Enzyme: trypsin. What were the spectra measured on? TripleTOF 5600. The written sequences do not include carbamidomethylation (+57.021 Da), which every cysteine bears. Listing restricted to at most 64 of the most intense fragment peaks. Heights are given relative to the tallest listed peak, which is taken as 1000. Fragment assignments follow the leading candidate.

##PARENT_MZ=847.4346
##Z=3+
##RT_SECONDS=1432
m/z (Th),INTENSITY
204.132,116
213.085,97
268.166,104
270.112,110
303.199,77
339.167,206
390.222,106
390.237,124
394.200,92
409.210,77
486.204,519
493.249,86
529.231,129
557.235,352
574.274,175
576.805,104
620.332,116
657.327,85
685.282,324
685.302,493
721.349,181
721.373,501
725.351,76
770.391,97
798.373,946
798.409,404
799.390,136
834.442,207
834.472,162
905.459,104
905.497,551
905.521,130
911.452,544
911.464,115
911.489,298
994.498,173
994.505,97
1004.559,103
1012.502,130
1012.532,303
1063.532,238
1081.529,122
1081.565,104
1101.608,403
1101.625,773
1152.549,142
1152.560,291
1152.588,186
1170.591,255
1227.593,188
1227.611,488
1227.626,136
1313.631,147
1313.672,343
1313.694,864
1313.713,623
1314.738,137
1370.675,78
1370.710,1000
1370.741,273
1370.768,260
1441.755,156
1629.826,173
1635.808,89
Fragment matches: [(204.132, "y2+ +GK"), (303.199, "y3+ +V"), (390.237, "y4+ +S"), (620.332, "y6+ +TE"), (721.373, "y7+ +T"), (834.442, "y8+ +I"), (905.497, "y9+ +A"), (1004.559, "y10+ +V"), (1101.608, "y11+ +P"), (1313.694, "y13+ +PD"), (1370.710, "y14+ +G"), (1441.755, "y15+ +A"), (1629.826, "y17+ +TS"), (339.167, "b3+ +[Gln->pyro-Glu]-QLN"), (486.204, "b4+ +M[Oxidation]"), (557.235, "b5+ +A"), (685.302, "b6+ +Q"), (798.373, "b7+ +I"), (911.464, "b8+ +I"), (1012.502, "b9+ +T"), (1170.591, "b11+ +SA"), (1227.611, "b12+ +G"), (1635.808, "b16+"), (994.505, "b9-H2O+"), (1081.529, "b10-H2O+"), (1152.560, "b11-H2O+"), (770.391, "a7+"), (213.085, "int PD"), (268.166, "int PVA"), (409.210, "int PDPV")]
Call: [Gln->pyro-Glu]-QLNM[Oxidation]AQIITSAGPDPVAITTESVGK
Match confidence: confident
Theoretical neutral mass: 2539.2840 Da
Explained intensity: 55%
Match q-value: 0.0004
Precursor neutral mass: 2539.282 Da